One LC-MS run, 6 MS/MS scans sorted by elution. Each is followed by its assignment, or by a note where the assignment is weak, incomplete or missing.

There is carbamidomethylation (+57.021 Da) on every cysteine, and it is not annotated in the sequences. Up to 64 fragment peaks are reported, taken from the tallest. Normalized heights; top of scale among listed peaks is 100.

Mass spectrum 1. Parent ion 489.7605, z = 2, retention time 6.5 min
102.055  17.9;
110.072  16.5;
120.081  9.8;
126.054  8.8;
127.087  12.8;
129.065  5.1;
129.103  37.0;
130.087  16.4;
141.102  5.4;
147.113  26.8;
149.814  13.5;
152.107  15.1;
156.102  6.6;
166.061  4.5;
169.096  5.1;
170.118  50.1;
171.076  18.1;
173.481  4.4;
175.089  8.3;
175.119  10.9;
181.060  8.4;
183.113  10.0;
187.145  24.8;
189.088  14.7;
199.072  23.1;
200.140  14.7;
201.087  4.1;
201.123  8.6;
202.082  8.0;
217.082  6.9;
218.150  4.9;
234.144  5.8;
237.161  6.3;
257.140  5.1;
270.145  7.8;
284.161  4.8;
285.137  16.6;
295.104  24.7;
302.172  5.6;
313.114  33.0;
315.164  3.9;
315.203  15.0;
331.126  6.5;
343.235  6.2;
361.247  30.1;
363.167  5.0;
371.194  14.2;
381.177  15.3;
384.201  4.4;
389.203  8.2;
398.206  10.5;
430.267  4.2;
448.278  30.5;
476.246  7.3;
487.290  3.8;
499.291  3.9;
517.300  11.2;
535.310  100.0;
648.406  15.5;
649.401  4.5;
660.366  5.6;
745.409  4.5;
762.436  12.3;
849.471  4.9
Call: ESNISSK[hydroxyisobutyryl]K (confidence 90%)
Mods: hydroxyisobutyrylation on K7; Formula: C40H71N11O17; Error: +3.6 ppm; Bond coverage: 7 of 7; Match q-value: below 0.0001; Residues whose order the peaks leave open: none
Fragment matches:
| m/z | ion |
|---|---|
| 535.31 | y4 |
| 129.10 | y1-H2O |
| 313.11 | b3-H2O |
| 448.28 | y3 |
| 361.25 | y2 |
| 147.11 | y1 |
| 199.07 | b2-H2O |
| 102.06 | a1 |
| 130.09 | y1-NH3 |
| 189.09 | a2 |
| 371.19 | internal SSK[hydroxyisobutyryl]-H2O |
| 762.44 | y6 |
| 517.30 | y4-H2O |
| 389.20 | internal SSK[hydroxyisobutyryl] |
| 217.08 | b2 |
| 331.13 | b3 |
| 343.24 | y2-H2O |
| 849.47 | y7 |
| 745.41 | y6-NH3 |
| 430.27 | y3-H2O |

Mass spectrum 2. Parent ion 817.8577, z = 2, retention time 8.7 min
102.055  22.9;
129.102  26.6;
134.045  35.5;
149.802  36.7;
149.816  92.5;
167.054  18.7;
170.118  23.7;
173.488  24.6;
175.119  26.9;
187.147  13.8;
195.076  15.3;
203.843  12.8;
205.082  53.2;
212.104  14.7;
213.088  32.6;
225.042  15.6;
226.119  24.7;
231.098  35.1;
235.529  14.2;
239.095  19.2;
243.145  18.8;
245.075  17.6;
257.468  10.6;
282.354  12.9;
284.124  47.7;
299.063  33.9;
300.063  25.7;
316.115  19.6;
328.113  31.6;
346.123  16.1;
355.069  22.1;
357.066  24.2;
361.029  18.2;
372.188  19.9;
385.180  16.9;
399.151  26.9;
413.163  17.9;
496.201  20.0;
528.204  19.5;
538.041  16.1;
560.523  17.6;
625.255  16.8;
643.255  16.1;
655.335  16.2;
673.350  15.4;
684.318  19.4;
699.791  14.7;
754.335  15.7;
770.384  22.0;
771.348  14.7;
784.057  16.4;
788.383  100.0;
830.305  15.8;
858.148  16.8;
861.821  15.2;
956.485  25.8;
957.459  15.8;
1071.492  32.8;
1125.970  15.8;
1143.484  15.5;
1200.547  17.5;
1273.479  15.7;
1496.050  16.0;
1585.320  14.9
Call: NKESK[hydroxyisobutyryl]DPADETEAD (confidence 90%)
Mods: hydroxyisobutyrylation on K5; Formula: C65H103N17O32; Error: +3.3 ppm; Bond coverage: 8 of 13; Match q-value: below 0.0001; Residues whose order the peaks leave open: N1-K2, S4-K5, P7-D9, T11-E12
Fragment matches:
| m/z | ion |
|---|---|
| 788.38 | b6 |
| 205.08 | y2 |
| 284.12 | internal DPA |
| 134.05 | y1 |
| 1071.49 | b9 |
| 328.11 | internal DET-H2O |
| 399.15 | internal DPAD |
| 226.12 | b2-NH3 |
| 102.06 | immonium E |
| 372.19 | b3 |
| 316.12 | y3-H2O |
| 243.15 | b2 |
| 1200.55 | b10 |
| 655.34 | b5-H2O |
| 346.12 | internal DET |
| 643.26 | internal PADETE |
| 673.35 | b5 |
| 771.35 | b6-NH3 |

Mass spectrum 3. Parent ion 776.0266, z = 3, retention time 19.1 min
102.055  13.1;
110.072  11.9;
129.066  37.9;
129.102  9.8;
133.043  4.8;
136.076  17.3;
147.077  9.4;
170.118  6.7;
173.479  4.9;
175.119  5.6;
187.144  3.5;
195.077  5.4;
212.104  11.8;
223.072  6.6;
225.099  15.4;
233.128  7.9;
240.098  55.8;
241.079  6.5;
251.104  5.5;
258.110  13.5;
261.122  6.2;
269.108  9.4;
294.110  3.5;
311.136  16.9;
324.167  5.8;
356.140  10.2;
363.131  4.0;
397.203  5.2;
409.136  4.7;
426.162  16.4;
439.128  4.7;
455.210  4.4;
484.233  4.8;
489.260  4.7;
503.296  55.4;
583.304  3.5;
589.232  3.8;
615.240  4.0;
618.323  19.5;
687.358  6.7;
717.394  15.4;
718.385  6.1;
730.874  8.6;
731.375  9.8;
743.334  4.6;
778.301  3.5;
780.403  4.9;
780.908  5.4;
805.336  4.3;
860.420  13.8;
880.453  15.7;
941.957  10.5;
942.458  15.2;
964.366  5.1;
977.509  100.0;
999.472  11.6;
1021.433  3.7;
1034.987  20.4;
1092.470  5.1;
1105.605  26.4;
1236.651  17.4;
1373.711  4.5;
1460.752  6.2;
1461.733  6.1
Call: EQADYCVSHMKPYVDGK[hydroxyisobutyryl]GR (confidence 90%)
Mods: hydroxyisobutyrylation on K17; Formula: C99H152N28O33S2; Error: +2.6 ppm; Bond coverage: 15 of 18; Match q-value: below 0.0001; Residues whose order the peaks leave open: E1-Q2, G16-G18
Fragment matches:
| m/z | ion |
|---|---|
| 977.51 | y8 |
| 240.10 | b2-H2O |
| 503.30 | y4 |
| 1105.61 | y9 |
| 1034.99 | y17²⁺ |
| 618.32 | y5 |
| 1236.65 | y10 |
| 136.08 | immonium Y |
| 311.14 | b3-H2O |
| 426.16 | b4-H2O |
| 880.45 | y7 |
| 717.39 | y6 |
| 225.10 | internal SH |
| 942.46 | y15²⁺ M+1 |
| 860.42 | y14²⁺ |
| 258.11 | b2 |
| 102.06 | a1 |
| 110.07 | immonium H |
| 999.47 | y16²⁺ |
| 941.96 | y15²⁺ |
| 356.14 | internal SHM |
| 731.38 | y12²⁺ M+1 |
| 269.11 | internal HM |
| 730.87 | y12²⁺ |
| 233.13 | internal PY-CO |
| 687.36 | y11²⁺ |
| 241.08 | b2-NH3 |
| 261.12 | internal PY |
| 1460.75 | y12 |
| 324.17 | internal VSH |
| 175.12 | y1 |
| 780.91 | y13²⁺ M+1 |
| 397.20 | internal HMK |
| 780.40 | y13²⁺ |
| 484.23 | internal SHMK |
| 133.04 | immonium C(cam) |
| 489.26 | y8²⁺ |
| 439.13 | internal DYC |
| 1373.71 | y11 |
| 455.21 | internal VSHM |
| 805.34 | b13²⁺ |
| 589.23 | b5-H2O |

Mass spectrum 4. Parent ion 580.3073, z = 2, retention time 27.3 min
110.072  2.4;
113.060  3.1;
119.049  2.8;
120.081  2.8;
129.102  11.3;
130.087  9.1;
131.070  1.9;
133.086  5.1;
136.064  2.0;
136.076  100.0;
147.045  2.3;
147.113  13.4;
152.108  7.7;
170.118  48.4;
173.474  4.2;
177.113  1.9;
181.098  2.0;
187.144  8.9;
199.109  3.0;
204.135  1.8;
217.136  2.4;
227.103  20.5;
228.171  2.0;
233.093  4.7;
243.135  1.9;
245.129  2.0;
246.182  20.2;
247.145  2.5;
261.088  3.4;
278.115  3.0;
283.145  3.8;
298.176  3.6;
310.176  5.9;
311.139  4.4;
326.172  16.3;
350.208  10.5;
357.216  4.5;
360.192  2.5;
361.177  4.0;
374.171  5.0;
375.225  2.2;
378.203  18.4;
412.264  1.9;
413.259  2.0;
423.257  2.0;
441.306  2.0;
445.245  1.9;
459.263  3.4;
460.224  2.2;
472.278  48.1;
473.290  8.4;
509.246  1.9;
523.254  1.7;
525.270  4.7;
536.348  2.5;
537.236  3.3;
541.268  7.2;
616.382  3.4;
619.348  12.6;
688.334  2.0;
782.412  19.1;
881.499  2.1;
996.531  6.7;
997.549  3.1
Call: YK[hydroxyisobutyryl]YFPEVK (confidence 90%)
Mods: hydroxyisobutyrylation on K2; Formula: C58H82N10O15; Error: +3.4 ppm; Bond coverage: 6 of 7; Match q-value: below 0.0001; Residues whose order the peaks leave open: Y1-K2
Fragment matches:
| m/z | ion |
|---|---|
| 136.08 | immonium Y |
| 472.28 | y4 |
| 227.10 | internal PE |
| 246.18 | y2 |
| 782.41 | y6 |
| 378.20 | b2 |
| 326.17 | internal PEV |
| 147.11 | y1 |
| 619.35 | y5 |
| 129.10 | y1-H2O |
| 350.21 | a2 |
| 130.09 | y1-NH3 |
| 541.27 | b3 |
| 310.18 | y5²⁺ |
| 374.17 | internal FPE |
| 525.27 | internal K[hydroxyisobutyryl]YF |
| 357.22 | y3-H2O |
| 311.14 | internal YF |
| 361.18 | b2-NH3 |
| 283.15 | internal YF-CO |
| 537.24 | internal YFPE |
| 199.11 | internal PE-CO |
| 120.08 | immonium F |
| 360.19 | b2-H2O |
| 217.14 | internal FP-CO |
| 375.23 | y3 |
| 688.33 | b4 |
| 245.13 | internal FP |
| 228.17 | y2-H2O |
| 523.25 | b3-H2O |

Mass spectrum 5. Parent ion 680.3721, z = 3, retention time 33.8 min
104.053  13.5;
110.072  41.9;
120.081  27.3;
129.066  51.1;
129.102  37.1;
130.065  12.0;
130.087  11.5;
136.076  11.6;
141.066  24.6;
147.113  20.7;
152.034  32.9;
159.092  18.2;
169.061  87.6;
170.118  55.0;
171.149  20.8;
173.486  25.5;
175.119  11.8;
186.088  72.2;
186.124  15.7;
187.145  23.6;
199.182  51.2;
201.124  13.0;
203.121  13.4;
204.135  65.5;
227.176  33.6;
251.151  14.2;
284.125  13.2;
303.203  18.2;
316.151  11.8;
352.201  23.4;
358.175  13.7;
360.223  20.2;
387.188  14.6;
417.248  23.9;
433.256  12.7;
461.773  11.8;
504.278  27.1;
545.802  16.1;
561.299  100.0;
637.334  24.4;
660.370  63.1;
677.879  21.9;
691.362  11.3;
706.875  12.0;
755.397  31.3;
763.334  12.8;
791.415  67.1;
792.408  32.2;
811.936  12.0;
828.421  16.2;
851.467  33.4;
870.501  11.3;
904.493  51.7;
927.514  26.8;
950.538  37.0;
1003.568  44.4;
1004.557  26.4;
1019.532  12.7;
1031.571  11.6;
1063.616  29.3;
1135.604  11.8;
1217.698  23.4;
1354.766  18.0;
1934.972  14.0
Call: QKQPEIGPASVMVGNLVSGK (confidence 35%); QK[hydroxyisobutyryl]QPGVGPASVM[Oxidation]VGNLVAGK (confidence 25%)
The fragments do not clearly separate these candidates.
Fragment matches under the best match:
| m/z | ion |
|---|---|
| 204.14 | y2 |
| 904.49 | y9 |
| 1003.57 | y10 |
| 129.10 | y1-H2O |
| 120.08 | b2-H2O²⁺ |
| 147.11 | y1 |
| 545.80 | y11²⁺ |
| 186.12 | y2-H2O |
| 104.05 | immonium M |
| 1135.60 | b11 |
| 130.09 | y1-NH3 |

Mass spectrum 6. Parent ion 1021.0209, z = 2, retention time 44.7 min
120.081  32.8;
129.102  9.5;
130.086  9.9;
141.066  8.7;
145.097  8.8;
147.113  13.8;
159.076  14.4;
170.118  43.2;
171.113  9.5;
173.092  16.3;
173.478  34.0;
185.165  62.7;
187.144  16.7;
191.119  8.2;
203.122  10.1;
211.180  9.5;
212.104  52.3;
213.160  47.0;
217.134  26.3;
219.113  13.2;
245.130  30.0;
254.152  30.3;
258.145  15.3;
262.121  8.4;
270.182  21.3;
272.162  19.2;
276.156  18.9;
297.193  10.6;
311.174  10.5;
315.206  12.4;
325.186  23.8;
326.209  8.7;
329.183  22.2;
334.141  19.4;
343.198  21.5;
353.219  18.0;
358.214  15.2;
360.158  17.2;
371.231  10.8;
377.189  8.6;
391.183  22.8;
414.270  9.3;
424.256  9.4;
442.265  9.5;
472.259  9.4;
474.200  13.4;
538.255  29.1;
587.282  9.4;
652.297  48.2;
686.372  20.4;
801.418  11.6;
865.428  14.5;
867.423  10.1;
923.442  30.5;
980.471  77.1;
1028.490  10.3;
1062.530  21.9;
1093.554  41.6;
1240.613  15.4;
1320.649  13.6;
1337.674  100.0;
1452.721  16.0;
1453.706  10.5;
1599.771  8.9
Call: VLGTAFDPFLGGK[hydroxyisobutyryl]NFDEK (confidence 90%)
Mods: hydroxyisobutyrylation on K13; Formula: C95H141N21O29; Error: +3.3 ppm; Bond coverage: 15 of 17; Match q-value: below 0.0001; Residues whose order the peaks leave open: V1-L2, G12-K13
Fragment matches:
| m/z | ion |
|---|---|
| 1337.67 | y11 |
| 980.47 | y8 |
| 185.17 | a2 |
| 652.30 | y5 |
| 213.16 | b2 |
| 1093.55 | y9 |
| 120.08 | immonium F |
| 923.44 | y7 |
| 245.13 | internal PF |
| 538.26 | y4 |
| 217.13 | internal PF-CO |
| 391.18 | y3 |
| 329.18 | internal K[hydroxyisobutyryl]N |
| 343.20 | internal LGTA |
| 270.18 | b3 |
| 686.37 | b13-H2O²⁺ |
| 334.14 | internal AFD |
| 272.16 | internal GK[hydroxyisobutyryl] |
| 276.16 | y2 |
| 353.22 | b4-H2O |
| 360.16 | internal FDP |
| 173.09 | internal TA |
| 1452.72 | y12 |
| 1240.61 | y10 |
| 258.15 | y2-H2O |
| 358.21 | internal PFL |
| 159.08 | internal GT |
| 147.11 | y1 |
| 1320.65 | y11-NH3 |
| 219.11 | internal AF |
| 801.42 | b8 |
| 371.23 | b4 |
| 130.09 | y1-NH3 |
| 171.11 | internal LG |
| 442.27 | b5 |
| 129.10 | y1-H2O |
| 424.26 | b5-H2O |
| 472.26 | internal PFLGG |
| 414.27 | a5 |
| 1599.77 | y13 |
| 145.10 | internal TA-CO |
| 141.07 | internal GT-H2O |
| 262.12 | internal NF |
| 191.12 | internal AF-CO |

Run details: The sample under study is from Mus musculus. The study examines how lactate accumulating during the ischemia stage of ischemic stroke affects brain injury through protein lysine lactylation. Label-free proteome and lactylproteome profiling compared mouse ischemic cortex from sham mice, mice after 6 h ischemia, and mice after 1.5 h ischemia plus 24 h reperfusion, with three replicates per group. enzyme=trypsin. Instrument = Q Exactive Plus; fragmentation = HCD.